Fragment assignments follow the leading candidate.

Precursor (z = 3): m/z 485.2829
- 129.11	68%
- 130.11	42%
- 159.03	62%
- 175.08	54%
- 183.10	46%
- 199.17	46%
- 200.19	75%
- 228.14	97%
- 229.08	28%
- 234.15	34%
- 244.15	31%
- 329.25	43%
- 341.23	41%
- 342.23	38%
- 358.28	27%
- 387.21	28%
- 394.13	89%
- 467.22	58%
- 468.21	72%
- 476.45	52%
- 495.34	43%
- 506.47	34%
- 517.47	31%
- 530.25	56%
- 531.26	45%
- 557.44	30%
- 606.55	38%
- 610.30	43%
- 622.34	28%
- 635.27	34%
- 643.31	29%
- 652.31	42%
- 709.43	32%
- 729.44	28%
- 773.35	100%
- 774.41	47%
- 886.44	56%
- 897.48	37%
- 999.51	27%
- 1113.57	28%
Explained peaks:
| m/z | ion |
|---|---|
| 773.35 | y7 |
| 387.21 | y7^2+ |
| 886.44 | y8 |
| 999.51 | y9 |
| 341.23 | b6^2+ |
| 129.11 | y1-H2O |
| 774.41 | y7 isotope |
Match: MPLLLLGETEPLK
Match probability: 0.99
PTMs: none | Elemental formula: C67H116N14O19S | Error: +0.5 ppm | Share of listed intensity explained: 20% | Bond coverage: 3 of 12 | Protein: SH3 domain-binding glutamic acid-rich protein (SH3BGR, P55822) | Observed mass: 1452.827 Da | Order not shown by the fragments: M1-L4, G7-K13

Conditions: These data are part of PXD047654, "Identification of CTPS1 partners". Origin (species): Homo sapiens. Protease: trypsin. Acquisition details: instrument Orbitrap Fusion, fragmentation HCD. Low-resolution MS/MS; allow 0.5 m/z on fragment masses.